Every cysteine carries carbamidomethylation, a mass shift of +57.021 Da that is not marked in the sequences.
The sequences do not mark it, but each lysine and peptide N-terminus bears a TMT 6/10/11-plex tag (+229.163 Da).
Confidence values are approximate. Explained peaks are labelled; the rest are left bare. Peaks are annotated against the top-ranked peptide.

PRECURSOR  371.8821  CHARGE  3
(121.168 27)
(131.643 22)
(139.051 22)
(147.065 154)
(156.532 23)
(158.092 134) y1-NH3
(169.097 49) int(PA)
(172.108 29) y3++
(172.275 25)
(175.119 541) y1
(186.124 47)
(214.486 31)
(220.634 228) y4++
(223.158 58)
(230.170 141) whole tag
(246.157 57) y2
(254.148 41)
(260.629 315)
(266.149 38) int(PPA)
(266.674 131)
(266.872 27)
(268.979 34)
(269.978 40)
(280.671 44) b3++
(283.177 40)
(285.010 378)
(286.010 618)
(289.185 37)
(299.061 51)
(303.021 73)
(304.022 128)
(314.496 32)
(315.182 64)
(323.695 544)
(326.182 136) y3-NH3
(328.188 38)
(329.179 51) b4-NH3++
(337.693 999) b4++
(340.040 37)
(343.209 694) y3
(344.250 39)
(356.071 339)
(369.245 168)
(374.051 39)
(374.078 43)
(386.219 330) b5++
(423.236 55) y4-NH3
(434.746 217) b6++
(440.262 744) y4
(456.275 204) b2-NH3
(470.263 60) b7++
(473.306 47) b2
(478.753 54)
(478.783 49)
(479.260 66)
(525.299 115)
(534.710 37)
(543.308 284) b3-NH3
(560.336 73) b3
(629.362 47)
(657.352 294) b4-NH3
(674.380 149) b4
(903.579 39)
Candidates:
* RSSNPPAR (99%)
Monoisotopic mass: 1112.6253 Da | Mass error: -0.8 ppm | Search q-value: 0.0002 | Species: Homo sapiens | Observed mass: 1112.624 Da | Order taken from the database: R1-S2

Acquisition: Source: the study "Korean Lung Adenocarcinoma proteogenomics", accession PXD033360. Organism(s): Homo sapiens. The peptides result from digestion with trypsin. The fragmentation method was HCD, and the measurements were made on Q Exactive.